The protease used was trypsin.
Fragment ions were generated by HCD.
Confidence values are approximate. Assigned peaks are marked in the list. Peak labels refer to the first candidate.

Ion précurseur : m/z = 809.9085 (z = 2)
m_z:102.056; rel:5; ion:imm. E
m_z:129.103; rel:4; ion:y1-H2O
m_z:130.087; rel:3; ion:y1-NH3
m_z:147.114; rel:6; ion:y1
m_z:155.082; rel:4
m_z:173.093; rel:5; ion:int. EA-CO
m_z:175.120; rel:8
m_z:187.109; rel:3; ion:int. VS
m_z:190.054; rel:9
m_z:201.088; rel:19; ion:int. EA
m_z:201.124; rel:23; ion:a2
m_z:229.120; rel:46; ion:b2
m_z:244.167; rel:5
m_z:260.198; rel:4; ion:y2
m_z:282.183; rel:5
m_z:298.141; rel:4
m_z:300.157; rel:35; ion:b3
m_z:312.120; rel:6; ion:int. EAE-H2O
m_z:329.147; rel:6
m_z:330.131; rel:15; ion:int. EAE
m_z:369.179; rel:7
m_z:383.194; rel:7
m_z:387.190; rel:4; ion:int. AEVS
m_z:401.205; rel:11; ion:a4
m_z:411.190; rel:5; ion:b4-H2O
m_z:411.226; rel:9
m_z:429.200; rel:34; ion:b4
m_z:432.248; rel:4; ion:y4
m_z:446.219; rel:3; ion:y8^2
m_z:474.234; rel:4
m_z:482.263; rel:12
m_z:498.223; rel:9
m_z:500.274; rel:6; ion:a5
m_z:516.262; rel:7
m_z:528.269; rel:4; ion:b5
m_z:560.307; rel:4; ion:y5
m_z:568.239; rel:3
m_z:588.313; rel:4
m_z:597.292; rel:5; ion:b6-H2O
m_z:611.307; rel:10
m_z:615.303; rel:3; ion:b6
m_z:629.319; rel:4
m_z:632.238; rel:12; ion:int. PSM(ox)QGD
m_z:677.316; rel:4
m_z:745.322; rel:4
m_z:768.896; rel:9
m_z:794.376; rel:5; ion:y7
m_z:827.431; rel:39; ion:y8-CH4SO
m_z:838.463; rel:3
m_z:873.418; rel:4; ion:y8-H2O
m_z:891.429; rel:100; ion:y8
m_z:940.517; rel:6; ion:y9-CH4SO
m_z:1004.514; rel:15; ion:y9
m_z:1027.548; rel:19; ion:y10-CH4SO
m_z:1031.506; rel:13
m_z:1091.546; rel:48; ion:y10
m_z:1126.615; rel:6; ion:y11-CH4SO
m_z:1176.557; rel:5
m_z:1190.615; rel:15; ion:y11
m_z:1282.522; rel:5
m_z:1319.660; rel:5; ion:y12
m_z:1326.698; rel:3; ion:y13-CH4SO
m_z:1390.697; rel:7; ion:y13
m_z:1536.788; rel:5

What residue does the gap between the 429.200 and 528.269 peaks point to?
Spacing 99.069 -> valine (V), residue mass 99.068.

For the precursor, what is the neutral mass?
Take the m/z, subtract 1.00728, multiply what remains by 2, and you get 1617.802 Da.

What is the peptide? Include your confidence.
VEAEVSLPSM(ox)QGDLK
Certainty: very strong, 99%

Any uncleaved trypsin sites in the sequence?
None present.

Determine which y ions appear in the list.
y1, y2, y4, y5, y7, y8, y9, y10, y11, y12 and y13.